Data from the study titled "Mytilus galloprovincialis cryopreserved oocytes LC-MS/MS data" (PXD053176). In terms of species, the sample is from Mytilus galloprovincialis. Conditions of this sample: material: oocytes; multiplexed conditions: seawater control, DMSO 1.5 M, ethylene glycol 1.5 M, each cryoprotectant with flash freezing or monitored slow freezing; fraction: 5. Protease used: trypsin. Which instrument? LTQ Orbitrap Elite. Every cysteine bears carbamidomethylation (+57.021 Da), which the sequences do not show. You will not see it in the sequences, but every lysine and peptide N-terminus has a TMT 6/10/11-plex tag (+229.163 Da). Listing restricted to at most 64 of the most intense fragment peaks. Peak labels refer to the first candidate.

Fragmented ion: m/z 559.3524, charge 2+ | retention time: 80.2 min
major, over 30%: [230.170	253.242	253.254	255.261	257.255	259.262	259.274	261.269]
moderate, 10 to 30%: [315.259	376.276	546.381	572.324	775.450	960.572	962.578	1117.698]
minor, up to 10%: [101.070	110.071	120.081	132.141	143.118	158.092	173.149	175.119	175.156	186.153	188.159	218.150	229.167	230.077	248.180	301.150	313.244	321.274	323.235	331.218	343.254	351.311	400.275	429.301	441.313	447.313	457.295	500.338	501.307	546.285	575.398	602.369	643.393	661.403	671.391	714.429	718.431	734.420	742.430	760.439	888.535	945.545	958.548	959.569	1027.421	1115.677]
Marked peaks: 376.276 (y1); 447.313 (y2); 546.381 (y3); 661.403 (y4); 718.431 (y5); 775.450 (y6); 343.254 (b1); 400.275 (b2); 457.295 (b3); 572.324 (b4); 671.391 (b5); 742.430 (b6); 643.393 (y4-H2O); 315.259 (a1); 429.301 (a3); 1117.698 (precursor); 230.170 (whole tag)
Peptide matches:
1. IGGDVAK | near certain, 99%
Molecular formula: C44[13C]8H90N10[15N]2O14
Error: -0.5 ppm
Matched intensity: 31%
Cleavages seen: 6 of 6
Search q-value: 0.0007
Protein match: Adenylyl cyclase-associated protein (MGAL_10B048341, A0A8B6HDD1)
Residues: 163-169
Observed mass: 1116.690 Da